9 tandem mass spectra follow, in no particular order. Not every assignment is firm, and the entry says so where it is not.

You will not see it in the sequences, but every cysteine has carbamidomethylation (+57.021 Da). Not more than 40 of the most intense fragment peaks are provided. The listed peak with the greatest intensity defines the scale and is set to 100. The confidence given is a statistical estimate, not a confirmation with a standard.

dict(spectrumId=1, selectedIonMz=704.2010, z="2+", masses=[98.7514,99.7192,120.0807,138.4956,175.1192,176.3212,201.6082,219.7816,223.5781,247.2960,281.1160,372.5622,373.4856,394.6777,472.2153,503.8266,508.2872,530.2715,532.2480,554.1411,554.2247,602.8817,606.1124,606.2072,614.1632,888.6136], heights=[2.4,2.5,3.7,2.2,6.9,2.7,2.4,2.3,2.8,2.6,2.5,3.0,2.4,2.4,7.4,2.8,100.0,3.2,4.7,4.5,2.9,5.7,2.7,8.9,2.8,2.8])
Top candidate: unassigned
Precursor neutral mass: 1406.387 Da

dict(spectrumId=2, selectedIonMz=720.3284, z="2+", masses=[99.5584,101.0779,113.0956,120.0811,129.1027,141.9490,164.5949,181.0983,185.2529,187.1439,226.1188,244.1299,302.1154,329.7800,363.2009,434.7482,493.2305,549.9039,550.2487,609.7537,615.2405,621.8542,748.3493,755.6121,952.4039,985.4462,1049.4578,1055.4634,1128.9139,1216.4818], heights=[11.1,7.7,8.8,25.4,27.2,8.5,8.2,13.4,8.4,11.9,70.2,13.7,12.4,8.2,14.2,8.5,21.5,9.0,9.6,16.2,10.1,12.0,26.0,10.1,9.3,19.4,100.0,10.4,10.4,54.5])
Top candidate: none found
Precursor neutral mass: 1438.642 Da

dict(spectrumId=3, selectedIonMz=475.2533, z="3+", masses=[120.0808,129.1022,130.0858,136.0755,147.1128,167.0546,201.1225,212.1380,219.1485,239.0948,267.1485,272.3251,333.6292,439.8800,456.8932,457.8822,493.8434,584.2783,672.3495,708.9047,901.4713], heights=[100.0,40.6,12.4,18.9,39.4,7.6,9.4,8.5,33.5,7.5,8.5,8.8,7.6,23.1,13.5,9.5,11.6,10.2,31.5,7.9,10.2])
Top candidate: KKTYTLYDYTK
Probability correct: 60%
Precursor neutral mass: 1422.738 Da
Fragment assignments:
b2^2 129.1022
y1-NH3 130.0858
Imm-Y 136.0755
y1 147.1128
y9^2 584.2783

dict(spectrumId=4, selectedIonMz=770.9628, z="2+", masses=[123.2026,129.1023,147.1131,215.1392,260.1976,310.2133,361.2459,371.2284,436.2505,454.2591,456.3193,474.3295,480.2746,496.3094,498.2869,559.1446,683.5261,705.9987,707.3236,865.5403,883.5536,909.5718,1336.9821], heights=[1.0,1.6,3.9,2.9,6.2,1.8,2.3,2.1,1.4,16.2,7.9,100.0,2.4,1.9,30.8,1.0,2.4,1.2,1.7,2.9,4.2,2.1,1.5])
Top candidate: none found
Precursor neutral mass: 1539.911 Da

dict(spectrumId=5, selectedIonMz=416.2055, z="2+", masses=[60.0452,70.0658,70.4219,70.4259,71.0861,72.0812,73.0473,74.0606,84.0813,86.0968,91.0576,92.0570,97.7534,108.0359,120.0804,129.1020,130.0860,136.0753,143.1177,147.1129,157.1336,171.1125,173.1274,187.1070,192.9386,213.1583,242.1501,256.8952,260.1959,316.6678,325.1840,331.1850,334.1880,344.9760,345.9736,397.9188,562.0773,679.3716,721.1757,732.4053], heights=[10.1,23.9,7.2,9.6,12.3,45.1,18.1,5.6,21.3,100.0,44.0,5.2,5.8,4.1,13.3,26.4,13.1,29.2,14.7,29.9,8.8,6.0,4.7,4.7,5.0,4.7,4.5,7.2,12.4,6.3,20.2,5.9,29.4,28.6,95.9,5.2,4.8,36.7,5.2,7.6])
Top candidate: none found
Precursor neutral mass: 830.396 Da

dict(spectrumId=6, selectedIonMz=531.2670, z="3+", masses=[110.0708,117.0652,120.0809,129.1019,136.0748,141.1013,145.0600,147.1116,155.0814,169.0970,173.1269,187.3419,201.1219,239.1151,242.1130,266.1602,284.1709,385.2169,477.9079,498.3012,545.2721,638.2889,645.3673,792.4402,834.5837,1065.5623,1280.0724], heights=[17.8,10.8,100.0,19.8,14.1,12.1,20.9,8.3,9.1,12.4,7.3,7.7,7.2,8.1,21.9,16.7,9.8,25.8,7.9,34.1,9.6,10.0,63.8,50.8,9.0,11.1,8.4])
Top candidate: no reliable match
Precursor neutral mass: 1590.779 Da

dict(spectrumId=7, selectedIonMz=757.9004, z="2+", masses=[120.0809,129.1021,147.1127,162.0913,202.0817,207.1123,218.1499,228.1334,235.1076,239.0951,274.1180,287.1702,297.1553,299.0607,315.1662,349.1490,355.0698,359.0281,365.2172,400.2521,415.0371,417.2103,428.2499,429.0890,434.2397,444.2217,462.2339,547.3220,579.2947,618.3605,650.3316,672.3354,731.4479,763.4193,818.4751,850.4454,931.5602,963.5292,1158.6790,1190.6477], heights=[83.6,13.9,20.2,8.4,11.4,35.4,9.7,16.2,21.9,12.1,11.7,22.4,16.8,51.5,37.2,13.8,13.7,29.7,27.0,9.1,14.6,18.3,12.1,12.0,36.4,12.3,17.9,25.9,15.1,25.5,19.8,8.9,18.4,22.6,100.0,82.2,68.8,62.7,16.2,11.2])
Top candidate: not identified
Precursor neutral mass: 1513.786 Da

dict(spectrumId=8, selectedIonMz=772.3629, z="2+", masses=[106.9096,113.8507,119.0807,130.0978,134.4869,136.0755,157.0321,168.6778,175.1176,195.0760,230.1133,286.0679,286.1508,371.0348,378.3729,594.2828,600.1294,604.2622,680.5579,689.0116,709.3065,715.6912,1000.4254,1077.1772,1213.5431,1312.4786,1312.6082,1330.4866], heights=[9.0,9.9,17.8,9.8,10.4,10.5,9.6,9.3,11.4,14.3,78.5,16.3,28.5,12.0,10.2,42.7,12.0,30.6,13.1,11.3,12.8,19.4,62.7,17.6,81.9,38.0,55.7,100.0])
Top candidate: unassigned
Precursor neutral mass: 1542.711 Da

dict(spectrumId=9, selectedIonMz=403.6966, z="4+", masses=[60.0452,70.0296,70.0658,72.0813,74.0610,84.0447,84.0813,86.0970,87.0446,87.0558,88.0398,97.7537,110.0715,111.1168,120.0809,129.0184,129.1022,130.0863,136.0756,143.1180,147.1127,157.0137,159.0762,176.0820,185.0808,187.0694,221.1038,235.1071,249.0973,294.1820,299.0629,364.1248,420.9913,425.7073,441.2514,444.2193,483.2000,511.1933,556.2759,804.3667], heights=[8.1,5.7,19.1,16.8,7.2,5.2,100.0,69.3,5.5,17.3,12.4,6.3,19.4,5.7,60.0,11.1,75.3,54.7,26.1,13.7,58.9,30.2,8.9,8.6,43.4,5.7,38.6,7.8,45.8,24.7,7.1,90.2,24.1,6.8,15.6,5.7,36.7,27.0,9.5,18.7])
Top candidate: not identified
Precursor neutral mass: 1610.757 Da

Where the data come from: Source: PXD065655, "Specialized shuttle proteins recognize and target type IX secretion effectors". Source species: Flavobacterium johnsoniae. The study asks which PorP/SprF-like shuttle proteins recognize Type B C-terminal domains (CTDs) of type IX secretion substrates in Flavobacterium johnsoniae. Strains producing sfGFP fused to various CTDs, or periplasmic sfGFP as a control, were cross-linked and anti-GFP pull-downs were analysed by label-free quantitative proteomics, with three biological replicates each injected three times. Enzymatic digestion was performed using trypsin. What were the spectra measured on? Q Exactive Plus. These are deconvoluted peaks, so an ion of higher charge, the precursor included, can appear at its 1+ m/z.